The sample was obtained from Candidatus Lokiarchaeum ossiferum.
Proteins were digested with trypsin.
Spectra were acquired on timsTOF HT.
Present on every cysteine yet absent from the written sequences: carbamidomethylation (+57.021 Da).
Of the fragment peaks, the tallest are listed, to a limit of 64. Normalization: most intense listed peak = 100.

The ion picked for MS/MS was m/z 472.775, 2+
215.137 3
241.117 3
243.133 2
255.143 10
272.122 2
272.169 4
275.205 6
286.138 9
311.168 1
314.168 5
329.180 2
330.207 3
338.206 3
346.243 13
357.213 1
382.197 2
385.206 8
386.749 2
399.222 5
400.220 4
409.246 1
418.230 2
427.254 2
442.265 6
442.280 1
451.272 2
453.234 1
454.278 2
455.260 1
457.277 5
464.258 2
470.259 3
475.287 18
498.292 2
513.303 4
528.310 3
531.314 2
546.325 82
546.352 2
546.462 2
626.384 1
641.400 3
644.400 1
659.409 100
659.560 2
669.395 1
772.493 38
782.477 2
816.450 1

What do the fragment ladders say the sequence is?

The neutral mass is 943.535 Da for the 2+ precursor at m/z 472.775.

Here is the y series, read from the C-terminus and starting from water plus a proton (19.018):
y2 275.205: +256.187 = tentatively K + K
y3 346.243: +71.038 = A
y4 475.287: +129.044 = E
y5 546.325: +71.038 = A
y6 659.409: +113.084 = L/I
y7 772.493: +113.084 = L/I
MH+ - last y ion: 172.05 = a gap, perhaps D + G

b ladder from the N-terminus, baseline proton = 1.007:
b2 286.138: +285.131 = a gap, perhaps E + R, or V + W
b3 399.222: +113.084 = L/I
b4 470.259: +71.037 = A

Reading, N- to C-terminus: [gap 172.05]LLAEA[gap 256.187] (unresolved stretches are given as masses). I and L are not distinguished.

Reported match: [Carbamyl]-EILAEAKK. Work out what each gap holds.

The gap of 172.05 is [Carbamyl]-E, calculated 172.048.
The gap of 256.187 is KK, calculated 256.190.
Total: 943.534 Da calculated, 943.535 Da from the precursor.

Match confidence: probable
Fragment annotation: AEA internal 272.122; y2 275.205; b2 286.138; EAK-H2O internal 311.168; LAE internal 314.168; EAK internal 329.180; y6++ 330.207; y3 346.243; LAEA internal 385.206; y7++ 386.749; b3 399.222; AEAK internal 400.220; ILAE internal 427.254; a4 442.265; y4-H2O 457.277; precursor-NH3++ 464.258; b4 470.259; y4 475.287; y5-H2O 528.310; y5 546.325; y6-H2O 641.400; y6 659.409; y7 772.493